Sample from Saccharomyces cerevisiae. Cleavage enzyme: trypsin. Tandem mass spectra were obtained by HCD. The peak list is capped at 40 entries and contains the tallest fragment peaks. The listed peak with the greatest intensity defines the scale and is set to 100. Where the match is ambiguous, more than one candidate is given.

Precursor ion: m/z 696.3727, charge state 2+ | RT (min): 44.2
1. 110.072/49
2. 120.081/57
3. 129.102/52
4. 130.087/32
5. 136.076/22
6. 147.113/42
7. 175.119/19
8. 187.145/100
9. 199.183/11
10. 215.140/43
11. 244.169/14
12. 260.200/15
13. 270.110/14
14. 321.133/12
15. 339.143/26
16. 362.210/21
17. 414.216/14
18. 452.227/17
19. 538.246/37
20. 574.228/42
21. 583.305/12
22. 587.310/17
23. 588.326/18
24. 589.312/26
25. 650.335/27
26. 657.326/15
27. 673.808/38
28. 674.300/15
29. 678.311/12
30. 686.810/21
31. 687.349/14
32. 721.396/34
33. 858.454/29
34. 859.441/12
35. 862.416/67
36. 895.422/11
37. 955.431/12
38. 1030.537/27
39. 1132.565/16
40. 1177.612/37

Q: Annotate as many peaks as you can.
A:
- 147.113: y1
- 260.200: y2
- 721.396: y6
- 858.454: y7
- 1030.537: y9
- 1177.612: y10
- 589.312: y10²⁺
- 215.140: b2
- 362.210: b3
- 1132.565: b10
- 129.102: y1-H2O
- 130.087: y1-NH3
- 187.145: a2
- 110.072: imm H
- 120.081: imm F

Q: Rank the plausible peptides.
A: TLFATHFGQELK
Match confidence: 99%
Alternative assignments: none in contention

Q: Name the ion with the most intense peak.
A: That peak, m/z 187.145, is a2: the first 2 residues (TL), charge 1+, minus CO.